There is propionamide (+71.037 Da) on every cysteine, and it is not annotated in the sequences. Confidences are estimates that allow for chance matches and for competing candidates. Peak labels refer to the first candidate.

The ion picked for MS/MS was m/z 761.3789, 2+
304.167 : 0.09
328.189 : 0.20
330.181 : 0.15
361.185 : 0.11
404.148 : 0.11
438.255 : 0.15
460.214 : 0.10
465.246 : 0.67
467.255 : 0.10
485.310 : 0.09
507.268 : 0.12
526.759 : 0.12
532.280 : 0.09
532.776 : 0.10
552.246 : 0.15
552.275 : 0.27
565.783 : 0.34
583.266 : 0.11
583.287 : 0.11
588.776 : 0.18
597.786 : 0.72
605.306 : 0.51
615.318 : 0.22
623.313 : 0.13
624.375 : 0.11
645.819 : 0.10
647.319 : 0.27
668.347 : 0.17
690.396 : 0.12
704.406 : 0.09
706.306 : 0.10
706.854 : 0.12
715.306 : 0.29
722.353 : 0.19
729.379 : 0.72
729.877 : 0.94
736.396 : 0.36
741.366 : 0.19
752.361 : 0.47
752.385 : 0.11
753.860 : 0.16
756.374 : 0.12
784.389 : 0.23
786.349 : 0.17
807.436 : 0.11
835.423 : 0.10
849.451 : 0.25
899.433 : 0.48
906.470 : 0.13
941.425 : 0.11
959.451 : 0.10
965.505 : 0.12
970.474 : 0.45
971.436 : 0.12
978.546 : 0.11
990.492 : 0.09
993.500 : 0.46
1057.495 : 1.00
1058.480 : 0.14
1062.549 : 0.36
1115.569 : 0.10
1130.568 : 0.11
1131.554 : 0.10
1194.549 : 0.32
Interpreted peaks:
m/z 304.167: y2
m/z 552.246: y4
m/z 715.306: y5
m/z 786.349: y6
m/z 899.433: y7
m/z 970.474: y8
m/z 1057.495: y9
m/z 1194.549: y10
m/z 597.786: y10++
m/z 647.319: y11++
m/z 328.189: b3
m/z 465.246: b4
m/z 552.275: b5
m/z 623.313: b6
m/z 736.396: b7
m/z 807.436: b8
m/z 722.353: y6-CH4SO
m/z 906.470: y8-CH4SO
m/z 993.500: y9-CH4SO
m/z 1130.568: y10-CH4SO
m/z 565.783: y10-CH4SO++
m/z 588.776: y10-H2O++
m/z 615.318: y11-CH4SO++
m/z 605.306: b6-H2O
m/z 729.379: parent-CH4SO++
m/z 752.361: parent-H2O++
m/z 729.877: parent-CH4SO++ M+1
Interpretation: DIVHSALAYTM[Oxidation]ER [0.99]
PTMs: oxidation on M11 | Elemental formula: C65H104N18O22S | Theoretical neutral mass: 1520.7293 Da | Precursor error: +9.1 ppm | Matched intensity: 68% | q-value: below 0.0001 | Observed mass: 1520.743 Da | Residues the ladder does not order: D1-I2, T10-M11, E12-R13

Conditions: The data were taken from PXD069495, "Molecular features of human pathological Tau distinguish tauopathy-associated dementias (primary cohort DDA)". The sample originates from Homo sapiens. Digestion was done with trypsin. Acquired on timsTOF Pro.